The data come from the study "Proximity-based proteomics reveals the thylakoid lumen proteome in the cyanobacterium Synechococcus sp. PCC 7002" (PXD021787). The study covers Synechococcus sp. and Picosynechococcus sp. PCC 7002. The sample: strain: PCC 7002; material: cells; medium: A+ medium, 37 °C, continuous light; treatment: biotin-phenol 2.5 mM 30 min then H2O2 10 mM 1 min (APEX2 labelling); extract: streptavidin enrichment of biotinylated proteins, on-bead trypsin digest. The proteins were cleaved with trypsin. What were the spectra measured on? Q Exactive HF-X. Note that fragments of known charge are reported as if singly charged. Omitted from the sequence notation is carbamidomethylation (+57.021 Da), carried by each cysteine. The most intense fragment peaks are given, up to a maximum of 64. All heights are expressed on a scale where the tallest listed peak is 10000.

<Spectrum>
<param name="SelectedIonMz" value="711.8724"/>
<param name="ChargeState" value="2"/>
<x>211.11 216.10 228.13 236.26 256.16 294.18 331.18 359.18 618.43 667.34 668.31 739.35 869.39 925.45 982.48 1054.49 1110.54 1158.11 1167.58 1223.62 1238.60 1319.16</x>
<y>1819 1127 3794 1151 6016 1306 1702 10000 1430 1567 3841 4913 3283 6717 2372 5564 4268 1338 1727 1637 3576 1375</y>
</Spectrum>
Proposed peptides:
1. AIALESVAGAYW(+15.99)R, 0.70
Precursor neutral mass: 1421.730 Da
Assignments: y5 668.31 | y6 739.35 | y8 925.45 | y9 1054.49 | y10 1167.58 | y11 1238.60 | b3 256.16 | y2-H2O 359.18 | y12-H2O^2 667.34 | internal VAG 228.13